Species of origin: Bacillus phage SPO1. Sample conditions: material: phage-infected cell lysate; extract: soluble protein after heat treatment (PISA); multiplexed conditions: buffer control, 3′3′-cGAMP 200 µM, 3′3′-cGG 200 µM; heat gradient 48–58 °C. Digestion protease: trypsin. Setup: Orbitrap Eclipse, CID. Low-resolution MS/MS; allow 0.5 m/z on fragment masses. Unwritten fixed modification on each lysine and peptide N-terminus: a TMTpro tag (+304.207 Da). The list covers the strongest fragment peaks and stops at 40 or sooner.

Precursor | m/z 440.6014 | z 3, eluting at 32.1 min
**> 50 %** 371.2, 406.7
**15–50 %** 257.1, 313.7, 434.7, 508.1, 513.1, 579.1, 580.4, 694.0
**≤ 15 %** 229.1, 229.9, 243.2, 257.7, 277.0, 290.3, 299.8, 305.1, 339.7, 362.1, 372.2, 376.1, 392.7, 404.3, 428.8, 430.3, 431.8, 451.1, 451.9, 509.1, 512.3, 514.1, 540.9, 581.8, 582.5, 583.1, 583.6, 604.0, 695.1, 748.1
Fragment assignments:
451.1: y1 +K
508.1: y2 +G
579.1: y3 +A
404.3: y5 2+ +ID
376.1: b1 +A
513.1: b2 +H
257.1: b2 2+
313.7: b3 2+ +I
371.2: b4 2+ +D
406.7: b5 2+ +A
362.1: b4-H2O 2+
434.7: precursor-H2O 3+
509.1: y2 iso1
514.1: b2 iso1
Leading candidate: AHIDAGK
Match confidence: secure, 99%
Also possible: n/a
Precursor mass error: -2.3 ppm
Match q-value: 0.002
Cleavage: one end was not made by the enzyme
Order taken from the database: none